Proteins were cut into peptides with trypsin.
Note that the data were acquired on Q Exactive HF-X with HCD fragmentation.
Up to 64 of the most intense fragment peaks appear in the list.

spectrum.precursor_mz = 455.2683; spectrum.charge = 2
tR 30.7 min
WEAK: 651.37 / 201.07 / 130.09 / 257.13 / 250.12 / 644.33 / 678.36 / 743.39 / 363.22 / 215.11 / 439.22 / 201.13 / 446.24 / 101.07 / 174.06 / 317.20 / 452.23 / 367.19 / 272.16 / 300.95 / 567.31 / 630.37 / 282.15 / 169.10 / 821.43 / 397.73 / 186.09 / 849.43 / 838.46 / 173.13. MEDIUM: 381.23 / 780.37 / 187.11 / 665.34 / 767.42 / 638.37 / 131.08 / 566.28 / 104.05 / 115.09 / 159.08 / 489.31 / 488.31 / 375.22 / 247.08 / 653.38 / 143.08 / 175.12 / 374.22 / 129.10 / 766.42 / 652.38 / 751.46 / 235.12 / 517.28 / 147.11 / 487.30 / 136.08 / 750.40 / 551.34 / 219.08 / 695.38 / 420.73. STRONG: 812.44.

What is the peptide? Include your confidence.
SALSGIPHK (99%)

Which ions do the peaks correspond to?
y1 at 147.11 | y3 at 381.23 | y5 at 551.34 | y6 at 638.37 | y7 at 751.46 | b2 at 159.08 | b3 at 272.16 | y1-H2O at 129.10 | y1-NH3 at 130.09 | y3-H2O at 363.22 | a2 at 131.08

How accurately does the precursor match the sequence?
The mass error is +15.5 ppm, as the calculated m/z is 455.2613.

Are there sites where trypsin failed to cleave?
No missed cleavages.

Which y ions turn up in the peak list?
y1, y3, y5, y6 and y7.

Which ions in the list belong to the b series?
b2 and b3.